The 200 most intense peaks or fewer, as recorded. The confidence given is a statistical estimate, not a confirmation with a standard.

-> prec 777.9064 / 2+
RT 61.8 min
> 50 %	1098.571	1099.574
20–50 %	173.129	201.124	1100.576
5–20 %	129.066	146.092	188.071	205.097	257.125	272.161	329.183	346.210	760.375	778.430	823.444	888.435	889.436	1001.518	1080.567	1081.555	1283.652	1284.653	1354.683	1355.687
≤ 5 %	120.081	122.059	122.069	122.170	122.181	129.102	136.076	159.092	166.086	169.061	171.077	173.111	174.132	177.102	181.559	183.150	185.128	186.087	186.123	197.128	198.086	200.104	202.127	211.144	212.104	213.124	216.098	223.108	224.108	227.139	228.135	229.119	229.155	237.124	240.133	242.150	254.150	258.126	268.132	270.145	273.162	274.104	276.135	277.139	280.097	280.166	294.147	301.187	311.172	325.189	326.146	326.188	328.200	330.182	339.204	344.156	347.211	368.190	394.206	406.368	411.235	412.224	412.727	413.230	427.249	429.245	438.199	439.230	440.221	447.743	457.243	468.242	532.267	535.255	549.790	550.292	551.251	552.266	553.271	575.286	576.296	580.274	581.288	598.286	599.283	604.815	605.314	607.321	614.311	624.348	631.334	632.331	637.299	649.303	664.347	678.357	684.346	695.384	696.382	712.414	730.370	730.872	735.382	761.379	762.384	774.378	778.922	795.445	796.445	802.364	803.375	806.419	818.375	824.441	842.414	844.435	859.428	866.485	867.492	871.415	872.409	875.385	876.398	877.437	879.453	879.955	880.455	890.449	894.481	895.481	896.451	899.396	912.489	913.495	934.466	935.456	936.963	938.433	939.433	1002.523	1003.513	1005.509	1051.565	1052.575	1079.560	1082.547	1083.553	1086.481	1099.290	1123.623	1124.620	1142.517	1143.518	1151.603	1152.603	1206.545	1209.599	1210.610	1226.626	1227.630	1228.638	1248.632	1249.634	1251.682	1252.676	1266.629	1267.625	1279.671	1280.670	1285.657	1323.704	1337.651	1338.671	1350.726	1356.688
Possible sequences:
1. SLAGQPLQERAQAW, 99%
Modified residues: none; Calculated monoisotopic mass: 1553.7950 Da; Backbone bonds with an ion: 10 of 13; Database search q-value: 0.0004; Protein match: Apolipoprotein E (APOE, P02649); Protein's organism: Homo sapiens; Neutral mass: 1553.798 Da; Peptide ends: one end was not made by the enzyme; Residues the ladder does not order: S1-L2, R10-Q12
Peak labels:
y9 1098.571
y9 13C 1099.574
b2 201.124
a2 173.129
y9 13C2 1100.576
b3 272.161
y11 13C 1284.653
y7 888.435
AGQ internal 257.125
y11 1283.652
y6 760.375
y12 13C 1355.687
y9-NH3 1081.555
y8 1001.518
y1 205.097
y7 13C 889.436
y12 1354.683
AG internal 129.066
b4 329.183
y5 631.334
y8 13C 1002.523
y6 13C 761.379
GQ internal 186.087
y9²⁺ 549.790
y9²⁺ 13C 550.292
y2 276.135
PL-CO internal 183.150
b5 457.243
y10 1226.626
b5-H2O 439.230
b2 13C 202.127
y11 13C2 1285.657
QPL internal 339.204
b3-H2O 254.150
y10 13C 1227.630
y10-H2O²⁺ 13C 605.314
y10-H2O²⁺ 604.815
b12 13C 1280.670
b12 1279.671
y12 13C2 1356.688
b4-H2O 311.172
y5 13C 632.331
y11-NH3 1266.629
a12 1251.682
y10-NH3 1209.599
PLQER internal 624.348
a2 13C 174.132
W immonium 159.092
PL internal 211.144
LA internal 185.128
y11-NH3 13C 1267.625
y7-NH3 871.415
b8 795.445
PLQERA internal 695.384
b3 13C 273.162
AQ internal 200.104
y10-NH3 13C 1210.610
y2-H2O 258.126
a5 429.245
a4 301.187
y5-NH3 614.311
LQ internal 242.150
y12-NH3 1337.651
PLQERA internal 13C 696.382
a12 13C 1252.676
y6 13C2 762.384
b13 1350.726
y10 13C2 1228.638
b8 13C 796.445
y2 13C 277.139

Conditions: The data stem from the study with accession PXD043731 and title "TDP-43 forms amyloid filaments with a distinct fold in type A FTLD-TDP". Derived from Homo sapiens. The protein sample was treated with chymotrypsin for digestion. Fragmentation was carried out by HCD, with Orbitrap Eclipse as the instrument.